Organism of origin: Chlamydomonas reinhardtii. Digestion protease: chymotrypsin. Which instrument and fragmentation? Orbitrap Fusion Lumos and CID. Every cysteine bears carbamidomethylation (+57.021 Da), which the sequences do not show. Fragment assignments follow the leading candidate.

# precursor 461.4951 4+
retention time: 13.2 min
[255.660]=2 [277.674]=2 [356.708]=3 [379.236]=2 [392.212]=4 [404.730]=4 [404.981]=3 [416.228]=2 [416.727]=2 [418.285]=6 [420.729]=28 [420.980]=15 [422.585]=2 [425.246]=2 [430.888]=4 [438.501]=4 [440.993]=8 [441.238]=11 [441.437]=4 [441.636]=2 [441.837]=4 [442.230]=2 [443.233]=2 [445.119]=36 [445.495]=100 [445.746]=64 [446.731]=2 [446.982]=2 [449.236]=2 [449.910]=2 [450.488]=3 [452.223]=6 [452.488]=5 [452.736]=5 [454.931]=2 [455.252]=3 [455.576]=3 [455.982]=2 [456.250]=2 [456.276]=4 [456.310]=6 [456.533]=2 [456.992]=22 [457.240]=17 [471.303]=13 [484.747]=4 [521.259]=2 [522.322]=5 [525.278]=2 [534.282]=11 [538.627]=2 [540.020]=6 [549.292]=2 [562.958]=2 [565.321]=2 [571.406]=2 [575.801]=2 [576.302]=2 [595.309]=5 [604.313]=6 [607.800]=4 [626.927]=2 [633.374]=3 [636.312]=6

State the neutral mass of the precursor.
1841.951 Da, where the mass equals 4 times (m/z − 1.00728).

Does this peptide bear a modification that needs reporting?
Yes. Mods: oxidation on M7.

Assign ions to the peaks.
y_8 2+	484.747
y_9 2+	534.282
y_10 2+	607.800
y_11 2+	636.312
y_15 3+	562.958
b_4	471.303
b_12 3+	449.910
y_9-H2O 2+	525.278
y_10-CH4SO 2+	575.801
y_11-CH4SO 2+	604.313
b_5-H2O 2+	277.674
p-CH4SO 4+	445.495
p-H2O 4+	456.992
p-NH3 4+	457.240
p-CH4SO 4+ isotope	445.746
y_10-CH4SO 2+ isotope	576.302

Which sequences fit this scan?
RVSKTGM(ox)VSRTQSRAY
P(correct): 0.99

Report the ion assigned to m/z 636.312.
Assignment for m/z 636.312: y_11 2+, i.e. the last 11 residues (GMVSRTQSRAY), charge 2+.

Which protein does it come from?
3-carboxymuconate cyclase (CHLRE_06g265300v5, A0A2K3DMY6), residues 233 to 248.

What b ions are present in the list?
b4 and b12.

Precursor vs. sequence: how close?
The calculated value is m/z 461.4955, and the resulting error is -0.9 ppm.